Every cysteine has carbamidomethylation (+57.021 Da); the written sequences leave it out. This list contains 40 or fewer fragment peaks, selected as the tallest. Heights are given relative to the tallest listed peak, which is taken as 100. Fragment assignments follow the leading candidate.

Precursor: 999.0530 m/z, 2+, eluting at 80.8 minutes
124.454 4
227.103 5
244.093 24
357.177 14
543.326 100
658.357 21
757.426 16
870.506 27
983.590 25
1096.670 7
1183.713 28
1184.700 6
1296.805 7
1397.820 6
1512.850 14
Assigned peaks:
* 244.093 = b2
* 357.177 = b3
* 543.326 = y5
* 658.357 = y6
* 757.426 = y7
* 870.506 = y8
* 983.590 = y9
* 1096.670 = y10
* 1183.713 = y11
* 1296.805 = y12
* 1397.820 = y13
* 1512.850 = y14
First choice: DQLQDTLSLLLVDPSLAR
Probability correct: 0.99
Runners-up: none in contention
Mods: none
Formula: C87H149N23O30
Monoisotopic mass: 1996.0841 Da
Mass error: +3.7 ppm
Share of listed intensity explained: 95%
Cleavages seen: 12 of 17
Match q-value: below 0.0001
Protein match: Cyclic beta 1-2 glucan synthetase (BruAb1_0108, Q57FR0)
Measured neutral mass: 1996.091 Da

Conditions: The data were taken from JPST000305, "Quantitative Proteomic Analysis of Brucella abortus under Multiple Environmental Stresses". Material from Brucella abortus was analysed. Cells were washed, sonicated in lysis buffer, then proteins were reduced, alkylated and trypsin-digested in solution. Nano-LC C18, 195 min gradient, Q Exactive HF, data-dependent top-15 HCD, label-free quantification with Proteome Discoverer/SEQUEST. The sample: strain: 104-M; material: cells. The proteins were cleaved with trypsin.